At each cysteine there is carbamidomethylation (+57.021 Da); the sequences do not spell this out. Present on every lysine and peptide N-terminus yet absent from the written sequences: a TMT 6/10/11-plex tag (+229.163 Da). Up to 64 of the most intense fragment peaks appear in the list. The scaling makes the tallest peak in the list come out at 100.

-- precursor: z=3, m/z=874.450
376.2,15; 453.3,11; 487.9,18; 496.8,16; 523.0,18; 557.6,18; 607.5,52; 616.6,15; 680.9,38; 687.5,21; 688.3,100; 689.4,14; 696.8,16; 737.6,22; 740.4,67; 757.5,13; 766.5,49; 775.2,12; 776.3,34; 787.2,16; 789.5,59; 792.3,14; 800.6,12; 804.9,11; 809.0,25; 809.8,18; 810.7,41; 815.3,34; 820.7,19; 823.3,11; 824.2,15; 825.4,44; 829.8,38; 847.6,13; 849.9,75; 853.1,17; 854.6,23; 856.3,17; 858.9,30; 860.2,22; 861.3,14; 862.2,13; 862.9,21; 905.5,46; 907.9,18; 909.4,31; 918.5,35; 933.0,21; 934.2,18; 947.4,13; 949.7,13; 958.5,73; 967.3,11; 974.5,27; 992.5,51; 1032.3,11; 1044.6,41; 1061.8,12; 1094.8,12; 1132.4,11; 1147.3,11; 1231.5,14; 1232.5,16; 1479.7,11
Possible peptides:
1. SPHQLLSPSSFS[Phospho]PSATPSQK 55%
2. SPHQLLSPSS[Phospho]FSPSATPSQK 30%
3. SPHQLLSPS[Phospho]SFSPSATPSQK 10%
Neutral mass: 2620.328 Da
Peak annotations for the first candidate:
* 376.2 = y(1)
* 688.3 = y(4)
* 789.5 = y(5)
* 947.4 = y(7)
* 1044.6 = y(8)
* 523.0 = y(8)(2+)
* 815.3 = y(13)(2+)
* 858.9 = y(14)(2+)
* 905.5 = b(6)
* 453.3 = b(6)(2+)
* 992.5 = b(7)
* 496.8 = b(7)(2+)
* 974.5 = b(7)-H2O
* 1479.7 = b(12)-H3PO4
* 740.4 = b(12)-H3PO4(2+)
* 907.9 = b(15)-H2O(2+)
* 918.5 = b(16)-H3PO4(2+)
* 958.5 = b(16)-H2O(2+)
* 766.5 = y(13)-H3PO4(2+) or y(12)(2+)
* 967.3 = b(16)(2+) or b(17)-H3PO4(2+)
* 689.4 = y(4) isotope

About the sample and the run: Source organism: Homo sapiens. Sample conditions: strain: HEK293T; material: cells; extract: phosphopeptide enrichment (Fe-NTA); fraction: 1. Proteins were subjected to digestion with trypsin. Tandem mass spectra were obtained on Orbitrap Fusion Lumos by means of CID fragmentation. Fragment masses are of low resolution, good to about 0.5 m/z.